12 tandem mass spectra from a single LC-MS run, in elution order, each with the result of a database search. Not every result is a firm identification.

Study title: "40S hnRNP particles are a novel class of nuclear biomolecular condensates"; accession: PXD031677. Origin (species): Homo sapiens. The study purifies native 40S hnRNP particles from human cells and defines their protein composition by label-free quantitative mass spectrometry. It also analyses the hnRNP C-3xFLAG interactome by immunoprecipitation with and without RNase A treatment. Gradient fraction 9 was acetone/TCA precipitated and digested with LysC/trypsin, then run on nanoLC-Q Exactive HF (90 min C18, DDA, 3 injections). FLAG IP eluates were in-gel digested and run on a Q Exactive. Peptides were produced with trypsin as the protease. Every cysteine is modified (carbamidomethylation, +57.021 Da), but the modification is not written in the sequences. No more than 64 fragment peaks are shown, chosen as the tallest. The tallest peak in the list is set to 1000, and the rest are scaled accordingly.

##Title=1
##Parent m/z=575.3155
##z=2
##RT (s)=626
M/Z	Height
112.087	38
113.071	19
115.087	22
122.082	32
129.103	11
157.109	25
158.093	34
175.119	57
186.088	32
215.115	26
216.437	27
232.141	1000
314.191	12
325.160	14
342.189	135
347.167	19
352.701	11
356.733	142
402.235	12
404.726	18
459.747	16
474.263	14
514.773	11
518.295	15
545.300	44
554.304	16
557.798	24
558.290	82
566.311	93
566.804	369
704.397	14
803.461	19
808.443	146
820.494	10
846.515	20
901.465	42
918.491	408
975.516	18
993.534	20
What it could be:
- NARPHKVDGR | 0.99
Monoisotopic mass: 1148.6163 Da
Matched intensity: 87%
Identified fragments:
112.087 → immonium R-NH3
157.109 → y1-H2O
158.093 → a2
175.119 → y1
186.088 → b2
215.115 → y2-NH3
232.141 → y2
314.191 → a3
325.160 → b3-NH3
342.189 → b3
347.167 → y3
352.701 → b6(2+)
402.235 → b7(2+)
404.726 → y7(2+)
459.747 → b8(2+)
474.263 → y8-NH3(2+)
518.295 → y9(2+)
558.290 → b5-H2O
566.311 → parent-H2O(2+)
566.804 → parent-NH3(2+)
704.397 → b6
803.461 → b7
808.443 → y7
901.465 → b8-NH3
918.491 → b8
975.516 → b9

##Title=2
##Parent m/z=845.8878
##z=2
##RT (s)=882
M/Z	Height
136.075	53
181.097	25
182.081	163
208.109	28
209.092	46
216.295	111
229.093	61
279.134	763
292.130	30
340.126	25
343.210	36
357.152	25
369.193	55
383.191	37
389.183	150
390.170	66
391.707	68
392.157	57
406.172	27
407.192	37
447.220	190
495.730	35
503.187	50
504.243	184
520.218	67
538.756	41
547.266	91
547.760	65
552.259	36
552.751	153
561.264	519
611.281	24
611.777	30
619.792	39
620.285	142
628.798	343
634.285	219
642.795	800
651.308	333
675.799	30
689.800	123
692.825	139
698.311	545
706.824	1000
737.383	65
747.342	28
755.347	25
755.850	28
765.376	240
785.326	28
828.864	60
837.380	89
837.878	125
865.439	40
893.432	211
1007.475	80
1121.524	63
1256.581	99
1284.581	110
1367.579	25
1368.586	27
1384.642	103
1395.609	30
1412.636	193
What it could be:
- ASR[Dimethyl]GGGNHQNNYQPY | 0.85
Monoisotopic mass: 1689.7608 Da
Matched intensity: 77%
From protein: Heterogeneous nuclear ribonucleoprotein D-like (HNRNPDL, O14979)
Species: Homo sapiens
Identified fragments:
136.075 → immonium Y
182.081 → y1
229.093 → int NN
279.134 → y2
292.130 → int YQ
343.210 → b3
357.152 → int QNN
383.191 → b8(2+)
389.183 → y3-H2O
390.170 → y3-NH3
392.157 → int NNY
406.172 → int NYQ
407.192 → y3
447.220 → b9(2+)
495.730 → b10-NH3(2+)
504.243 → b10(2+)
520.218 → int QNNY
552.259 → b11-H2O(2+)
552.751 → b11-NH3(2+)
561.264 → b11(2+)
634.285 → b12-NH3(2+)
642.795 → b12(2+)
698.311 → b13-NH3(2+)
706.824 → b13(2+)
737.383 → a8
755.347 → b14(2+)
755.850 → b14(2+) 13C
765.376 → b8
837.380 → parent-NH3(2+)
837.878 → parent-NH3(2+) 13C
865.439 → a9
893.432 → b9
1007.475 → b10
1121.524 → b11
1256.581 → a12
1284.581 → b12
1384.642 → a13
1395.609 → b13-NH3
1412.636 → b13

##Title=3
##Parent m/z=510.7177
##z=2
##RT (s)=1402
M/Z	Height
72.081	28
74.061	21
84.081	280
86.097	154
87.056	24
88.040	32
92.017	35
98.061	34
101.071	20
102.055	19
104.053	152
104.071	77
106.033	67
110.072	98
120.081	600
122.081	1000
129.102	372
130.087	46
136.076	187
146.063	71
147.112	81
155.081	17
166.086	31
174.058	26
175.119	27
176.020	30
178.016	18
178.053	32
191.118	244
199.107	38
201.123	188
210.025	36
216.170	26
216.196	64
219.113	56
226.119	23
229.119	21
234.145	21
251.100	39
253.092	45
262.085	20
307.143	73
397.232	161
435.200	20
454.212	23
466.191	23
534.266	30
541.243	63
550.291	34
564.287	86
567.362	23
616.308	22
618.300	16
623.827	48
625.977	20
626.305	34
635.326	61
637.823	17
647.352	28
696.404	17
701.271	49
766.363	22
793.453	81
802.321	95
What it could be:
- AFTCSFCK | 0.95
Monoisotopic mass: 1019.4205 Da
Matched intensity: 37%
From protein: DBIRD complex subunit ZNF326 (ZNF326, Q5BKZ1)
Species: Homo sapiens
Identified fragments:
74.061 → immonium T
84.081 → immonium K-NH3
120.081 → immonium F
129.102 → y1-H2O
130.087 → y1-NH3
147.112 → y1
191.118 → a2
219.113 → b2
307.143 → y2
454.212 → y3
466.191 → y7-H2O(2+)
541.243 → y4
701.271 → y5
802.321 → y6

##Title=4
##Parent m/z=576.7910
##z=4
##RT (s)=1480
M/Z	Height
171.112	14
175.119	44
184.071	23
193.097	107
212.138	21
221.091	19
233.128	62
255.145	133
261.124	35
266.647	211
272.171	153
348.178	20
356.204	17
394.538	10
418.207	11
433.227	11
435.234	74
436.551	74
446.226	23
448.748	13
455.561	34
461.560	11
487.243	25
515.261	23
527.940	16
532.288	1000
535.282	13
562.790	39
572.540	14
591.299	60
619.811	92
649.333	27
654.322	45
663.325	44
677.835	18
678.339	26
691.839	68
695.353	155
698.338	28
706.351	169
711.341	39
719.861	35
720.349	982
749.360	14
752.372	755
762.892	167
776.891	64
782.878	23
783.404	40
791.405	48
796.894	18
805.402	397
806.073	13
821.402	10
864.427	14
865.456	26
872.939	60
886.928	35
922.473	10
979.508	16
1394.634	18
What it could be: none found

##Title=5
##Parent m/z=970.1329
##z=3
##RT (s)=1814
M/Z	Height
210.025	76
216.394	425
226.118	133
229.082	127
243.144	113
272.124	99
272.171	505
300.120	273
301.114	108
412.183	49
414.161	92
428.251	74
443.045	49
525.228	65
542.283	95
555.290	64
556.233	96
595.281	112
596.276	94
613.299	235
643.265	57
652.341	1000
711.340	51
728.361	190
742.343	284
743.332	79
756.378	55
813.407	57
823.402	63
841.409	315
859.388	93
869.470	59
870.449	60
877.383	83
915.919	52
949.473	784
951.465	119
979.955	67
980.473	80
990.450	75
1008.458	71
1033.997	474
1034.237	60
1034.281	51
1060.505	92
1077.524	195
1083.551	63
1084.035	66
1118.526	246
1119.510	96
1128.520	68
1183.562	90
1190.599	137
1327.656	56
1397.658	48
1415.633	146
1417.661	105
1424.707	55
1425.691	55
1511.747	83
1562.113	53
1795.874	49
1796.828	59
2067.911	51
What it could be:
- [Carbamyl]-ADANKAEVPGATGGDSPHLQPAEPPGEPR | 0.80
Identified fragments:
226.118 → int QP
243.144 → int NK
272.171 → y2
300.120 → int DSP
301.114 → b3
428.251 → int KAEV
555.290 → y5
596.276 → b6-H2O
613.299 → b13(2+)
652.341 → y6
743.332 → b7
756.378 → y14(2+)
949.473 → y9
980.473 → b20(2+)
1033.997 → y21(2+)
1060.505 → y10-NH3
1077.524 → y10
1083.551 → y22(2+)
1183.562 → y24(2+)
1190.599 → y11
1327.656 → y12
1397.658 → y28(2+)
1424.707 → y13
1511.747 → y14

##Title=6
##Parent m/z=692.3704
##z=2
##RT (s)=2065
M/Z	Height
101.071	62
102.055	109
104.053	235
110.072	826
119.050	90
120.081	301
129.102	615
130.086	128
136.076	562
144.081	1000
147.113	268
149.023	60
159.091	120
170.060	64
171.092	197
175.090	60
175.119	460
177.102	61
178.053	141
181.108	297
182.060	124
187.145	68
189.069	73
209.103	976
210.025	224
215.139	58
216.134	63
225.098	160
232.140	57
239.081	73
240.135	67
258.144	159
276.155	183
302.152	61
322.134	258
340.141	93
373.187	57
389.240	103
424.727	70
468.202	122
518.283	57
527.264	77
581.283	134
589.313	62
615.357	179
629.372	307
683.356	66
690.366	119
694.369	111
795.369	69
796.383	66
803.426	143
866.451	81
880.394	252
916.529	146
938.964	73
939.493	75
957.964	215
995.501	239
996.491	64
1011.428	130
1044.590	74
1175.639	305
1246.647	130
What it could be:
- HAMQLLTAEIEK | 0.99
Monoisotopic mass: 1382.7228 Da
Matched intensity: 52%
From protein: KH domain-containing, RNA-binding, signal transduction-associated protein 1 (KHDRBS1, Q07666)
Species: Homo sapiens
Identified fragments:
101.071 → immonium Q
102.055 → immonium E
104.053 → immonium M
110.072 → immonium H
129.102 → y1-H2O
130.086 → y1-NH3
147.113 → y1
181.108 → a2
187.145 → int LT-CO
209.103 → b2
215.139 → int LT
258.144 → y2-H2O
276.155 → y2
322.134 → b3-H2O
340.141 → b3
373.187 → int MQL
389.240 → y3
424.727 → b8-H2O(2+)
468.202 → b4
518.283 → y4
581.283 → b5
589.313 → y5
683.356 → parent-H2O(2+)
690.366 → y6
694.369 → b6
866.451 → b8
916.529 → y8
995.501 → b9
1044.590 → y9
1175.639 → y10
1246.647 → y11

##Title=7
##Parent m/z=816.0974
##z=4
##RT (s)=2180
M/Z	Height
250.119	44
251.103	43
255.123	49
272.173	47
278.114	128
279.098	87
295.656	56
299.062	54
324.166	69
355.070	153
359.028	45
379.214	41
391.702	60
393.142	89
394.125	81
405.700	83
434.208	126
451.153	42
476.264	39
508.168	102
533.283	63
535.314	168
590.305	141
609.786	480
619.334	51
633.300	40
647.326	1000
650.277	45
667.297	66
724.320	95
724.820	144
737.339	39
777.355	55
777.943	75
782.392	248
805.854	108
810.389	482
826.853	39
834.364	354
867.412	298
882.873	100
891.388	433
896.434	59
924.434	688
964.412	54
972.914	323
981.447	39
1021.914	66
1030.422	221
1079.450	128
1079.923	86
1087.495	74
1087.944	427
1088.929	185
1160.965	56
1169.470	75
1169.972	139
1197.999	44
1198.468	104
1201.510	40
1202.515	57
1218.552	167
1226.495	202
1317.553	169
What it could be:
- R[Dimethyl]GAYGGGYGGYDDYNGYNDGYGFGSDRFGR | 0.85
Monoisotopic mass: 3260.3609 Da
Matched intensity: 87%
From protein: Heterogeneous nuclear ribonucleoprotein H (HNRNPH1, P31943)
Species: Homo sapiens
Identified fragments:
250.119 → int YN-CO
251.103 → int YD-CO
278.114 → int YN
279.098 → int YD
295.656 → b6(2+)
324.166 → b7(2+)
379.214 → y3
393.142 → int DYN
394.125 → int YDD
405.700 → b8(2+)
434.208 → b9(2+)
476.264 → b4
508.168 → int DDYN
533.283 → b5
535.314 → y4
590.305 → b6
609.786 → y11(2+)
619.334 → a7
647.326 → b7
650.277 → b13-H2O(2+)
667.297 → y12(2+)
724.320 → y13(2+)
724.820 → y13(2+) 13C
777.355 → y7-NH3
782.392 → a8
805.854 → y14(2+)
810.389 → b8
834.364 → y15(2+)
867.412 → b9
882.873 → y16-NH3(2+)
891.388 → y16(2+)
896.434 → a10
924.434 → b10
964.412 → y17-NH3(2+)
972.914 → y17(2+)
981.447 → y9-NH3
1021.914 → y18-NH3(2+)
1030.422 → y18(2+)
1087.495 → b11
1087.944 → y19(2+)
1160.965 → b22(2+)
1169.470 → y20(2+)
1169.972 → y20(2+) 13C
1197.999 → y21(2+)
1202.515 → b12
1218.552 → y11
1226.495 → y22(2+)
1317.553 → b13

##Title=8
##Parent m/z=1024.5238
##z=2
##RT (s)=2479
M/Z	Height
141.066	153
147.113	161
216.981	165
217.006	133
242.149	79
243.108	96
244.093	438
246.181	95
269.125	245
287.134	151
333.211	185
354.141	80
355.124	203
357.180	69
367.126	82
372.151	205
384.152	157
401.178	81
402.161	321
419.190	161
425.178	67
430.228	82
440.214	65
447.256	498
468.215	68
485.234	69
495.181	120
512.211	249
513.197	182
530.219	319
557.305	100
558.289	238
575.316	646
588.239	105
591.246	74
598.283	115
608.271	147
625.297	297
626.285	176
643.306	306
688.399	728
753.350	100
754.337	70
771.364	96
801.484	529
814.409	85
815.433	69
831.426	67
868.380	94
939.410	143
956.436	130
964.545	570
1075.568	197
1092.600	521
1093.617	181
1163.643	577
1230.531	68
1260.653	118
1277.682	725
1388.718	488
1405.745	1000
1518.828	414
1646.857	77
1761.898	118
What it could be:
- GTQDQIQNAQYLLQNSVK | 0.99
Monoisotopic mass: 2047.0334 Da
Matched intensity: 86%
From protein: Heterogeneous nuclear ribonucleoprotein K (HNRNPK, P61978)
Species: Homo sapiens
Identified fragments:
141.066 → b2-H2O
147.113 → y1
242.149 → int QI
243.108 → int QN
244.093 → int QD
246.181 → y2
269.125 → b3-H2O
287.134 → b3
333.211 → y3
372.151 → int QDQ
384.152 → b4-H2O
402.161 → b4
430.228 → y4-NH3
447.256 → y4
485.234 → int QDQI
512.211 → b5-H2O
513.197 → b5-NH3
530.219 → b5
557.305 → y5-H2O
558.289 → y5-NH3
575.316 → y5
625.297 → b6-H2O
626.285 → b6-NH3
643.306 → b6
688.399 → y6
753.350 → b7-H2O
754.337 → b7-NH3
771.364 → b7
801.484 → y7
815.433 → y14-NH3(2+)
868.380 → b8-NH3
939.410 → b9-NH3
956.436 → b9
964.545 → y8
1075.568 → y9-NH3
1092.600 → y9
1163.643 → y10
1230.531 → b11-NH3
1260.653 → y11-NH3
1277.682 → y11
1388.718 → y12-NH3
1405.745 → y12
1518.828 → y13
1646.857 → y14
1761.898 → y15

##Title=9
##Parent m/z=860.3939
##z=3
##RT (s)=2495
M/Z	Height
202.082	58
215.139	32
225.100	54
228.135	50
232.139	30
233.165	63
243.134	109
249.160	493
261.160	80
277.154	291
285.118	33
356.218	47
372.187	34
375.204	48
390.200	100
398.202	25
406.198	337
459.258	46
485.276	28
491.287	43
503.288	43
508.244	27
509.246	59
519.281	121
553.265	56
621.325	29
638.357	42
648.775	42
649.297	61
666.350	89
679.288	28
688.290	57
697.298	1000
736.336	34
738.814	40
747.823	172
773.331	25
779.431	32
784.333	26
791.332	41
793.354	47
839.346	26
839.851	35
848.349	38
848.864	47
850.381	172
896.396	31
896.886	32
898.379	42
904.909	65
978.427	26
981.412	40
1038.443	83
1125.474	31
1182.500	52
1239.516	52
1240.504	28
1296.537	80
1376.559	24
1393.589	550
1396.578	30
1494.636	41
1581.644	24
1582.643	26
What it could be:
- YYDSRPGGYGYGYGRSRDYNGR | 0.20
- VMYTQYEDESFTKHTVNPNM[Oxidation]K with an M+1 precursor | 0.05
Identified fragments (best match):
232.139 → y2
509.246 → y4
848.349 → b15-NH3(2+)
850.381 → y7-NH3
896.396 → b8
978.427 → b17(2+)

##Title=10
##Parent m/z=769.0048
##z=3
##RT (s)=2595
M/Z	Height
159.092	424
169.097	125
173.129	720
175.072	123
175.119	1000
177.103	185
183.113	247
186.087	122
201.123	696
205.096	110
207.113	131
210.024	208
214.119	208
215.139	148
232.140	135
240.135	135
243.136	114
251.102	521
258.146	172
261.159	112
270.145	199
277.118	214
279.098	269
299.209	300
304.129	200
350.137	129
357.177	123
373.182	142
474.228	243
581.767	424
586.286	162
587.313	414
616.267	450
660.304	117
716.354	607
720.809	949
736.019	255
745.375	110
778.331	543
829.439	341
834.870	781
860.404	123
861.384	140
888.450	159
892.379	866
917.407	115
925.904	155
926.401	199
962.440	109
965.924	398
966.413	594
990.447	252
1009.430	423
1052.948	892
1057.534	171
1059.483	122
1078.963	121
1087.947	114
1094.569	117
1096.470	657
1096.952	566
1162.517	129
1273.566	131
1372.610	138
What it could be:
- LSSSFDLDYDFQRDYYDR | 0.99
Monoisotopic mass: 2303.9971 Da
Matched intensity: 55%
From protein: Heterogeneous nuclear ribonucleoproteins C1/C2 (HNRNPC, P07910)
Species: Homo sapiens
Identified fragments:
173.129 → a2
175.072 → int SS
175.119 → y1
183.113 → b2-H2O
201.123 → b2
251.102 → int DY-CO
270.145 → b3-H2O
279.098 → int DY
350.137 → int SFD
357.177 → b4-H2O
581.767 → y8(2+)
616.267 → y4
720.809 → y10(2+)
778.331 → y11(2+)
834.870 → y12(2+)
892.379 → y13(2+)
965.924 → y14(2+)
1009.430 → y15(2+)
1052.948 → y16(2+)
1087.947 → y17-NH3(2+)
1096.470 → y17(2+)
1162.517 → y8

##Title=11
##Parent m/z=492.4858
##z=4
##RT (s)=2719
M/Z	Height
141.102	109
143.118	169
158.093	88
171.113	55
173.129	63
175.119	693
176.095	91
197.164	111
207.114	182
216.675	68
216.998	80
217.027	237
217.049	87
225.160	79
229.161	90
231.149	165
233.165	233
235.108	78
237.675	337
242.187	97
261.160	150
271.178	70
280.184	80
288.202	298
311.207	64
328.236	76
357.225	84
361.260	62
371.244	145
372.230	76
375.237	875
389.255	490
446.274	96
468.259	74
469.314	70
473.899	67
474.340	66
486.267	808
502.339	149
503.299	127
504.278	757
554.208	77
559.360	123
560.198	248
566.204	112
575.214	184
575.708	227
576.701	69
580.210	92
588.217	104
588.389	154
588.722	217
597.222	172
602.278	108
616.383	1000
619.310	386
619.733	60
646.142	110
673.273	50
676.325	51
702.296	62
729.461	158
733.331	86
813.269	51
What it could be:
- FTQLEEDLKDEDESLR | 0.90
Monoisotopic mass: 1965.9167 Da
Matched intensity: 36%
From protein: Protein DOP1B (DOP1B, Q9Y3R5)
Species: Homo sapiens
Identified fragments:
158.093 → y1-NH3
175.119 → y1
271.178 → y2-NH3
288.202 → y2
357.225 → y3-H2O
375.237 → y3
486.267 → y4-H2O
504.278 → y4
602.278 → b5-NH3
619.310 → b5

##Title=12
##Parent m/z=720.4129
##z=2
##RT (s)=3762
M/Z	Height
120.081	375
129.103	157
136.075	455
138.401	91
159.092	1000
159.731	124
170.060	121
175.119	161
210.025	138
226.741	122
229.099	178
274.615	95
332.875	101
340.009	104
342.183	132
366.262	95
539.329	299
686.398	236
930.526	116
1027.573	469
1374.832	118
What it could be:
- LLWPMLFPVAPR | 0.90
Monoisotopic mass: 1438.8159 Da
Matched intensity: 63%
From protein: Helicase MOV-10 (MOV10, Q9HCE1)
Species: Homo sapiens
Identified fragments:
120.081 → immonium F
159.092 → immonium W
175.119 → y1
229.099 → int PM
342.183 → int PML
539.329 → y5
686.398 → y6
930.526 → y8
1027.573 → y9